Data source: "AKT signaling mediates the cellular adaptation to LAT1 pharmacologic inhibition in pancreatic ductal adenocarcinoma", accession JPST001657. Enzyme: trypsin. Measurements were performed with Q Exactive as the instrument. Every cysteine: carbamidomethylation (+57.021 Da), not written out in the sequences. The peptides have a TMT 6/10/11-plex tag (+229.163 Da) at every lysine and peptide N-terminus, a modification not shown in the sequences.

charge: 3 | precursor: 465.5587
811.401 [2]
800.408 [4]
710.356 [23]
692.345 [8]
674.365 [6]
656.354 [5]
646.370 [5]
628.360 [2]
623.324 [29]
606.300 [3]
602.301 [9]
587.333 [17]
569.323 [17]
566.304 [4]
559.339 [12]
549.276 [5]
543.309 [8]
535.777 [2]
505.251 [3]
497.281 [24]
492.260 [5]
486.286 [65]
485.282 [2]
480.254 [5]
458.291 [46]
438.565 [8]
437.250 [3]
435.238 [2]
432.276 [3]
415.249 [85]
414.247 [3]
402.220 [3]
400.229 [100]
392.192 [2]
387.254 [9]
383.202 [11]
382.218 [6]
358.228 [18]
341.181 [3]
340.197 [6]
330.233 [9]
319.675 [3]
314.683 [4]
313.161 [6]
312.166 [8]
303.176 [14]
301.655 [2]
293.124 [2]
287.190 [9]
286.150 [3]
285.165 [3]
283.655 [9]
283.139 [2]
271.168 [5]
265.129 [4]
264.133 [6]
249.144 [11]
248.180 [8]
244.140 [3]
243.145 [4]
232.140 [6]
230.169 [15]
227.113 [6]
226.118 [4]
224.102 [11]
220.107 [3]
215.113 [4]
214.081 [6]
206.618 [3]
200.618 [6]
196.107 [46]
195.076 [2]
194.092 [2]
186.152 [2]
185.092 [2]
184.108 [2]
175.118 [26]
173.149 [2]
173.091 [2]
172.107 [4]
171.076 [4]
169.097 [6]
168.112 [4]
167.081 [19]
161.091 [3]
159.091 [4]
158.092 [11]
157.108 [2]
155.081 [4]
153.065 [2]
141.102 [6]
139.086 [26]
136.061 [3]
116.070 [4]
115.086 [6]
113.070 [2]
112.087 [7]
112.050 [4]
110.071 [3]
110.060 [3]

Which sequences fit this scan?
GAGATSGS[Phospho]PPAGR (confidence 0.99)

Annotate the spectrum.
- 400.229: y4
- 415.249: b3
- 486.286: b4
- 458.291: a4
- 623.324: y7-98
- 175.118: y1
- 497.281: y5
- 710.356: y8-98
- 358.228: b2
- 587.333: b5
- 569.323: b5-18
- 230.169: intact tag
- 303.176: y3
- 559.339: a5
- 158.092: y1-17
- 249.144: y5^2
- 383.202: y4-17
- 330.233: a2
- 387.254: a3
- 287.190: b1
- 283.655: y6-98^2
- 312.166: y7-98^2
- 112.087: imm R-17
- 169.097: internal-PA
- 232.140: y2
- 141.102: internal-PA-28
- 674.365: b6
- 200.618: y4^2
- 382.218: y4-18
- 656.354: b6-18
- 646.370: a6
- 480.254: y5-17
- 215.113: y2-17
- 800.408: b8-98
- 226.118: internal-PAG
- 155.081: internal-AT-18
- 566.304: y6-98
- 286.150: y3-17
- 285.165: y3-18
- 811.401: y9-98
- 173.091: internal-AT
- 157.108: y1-18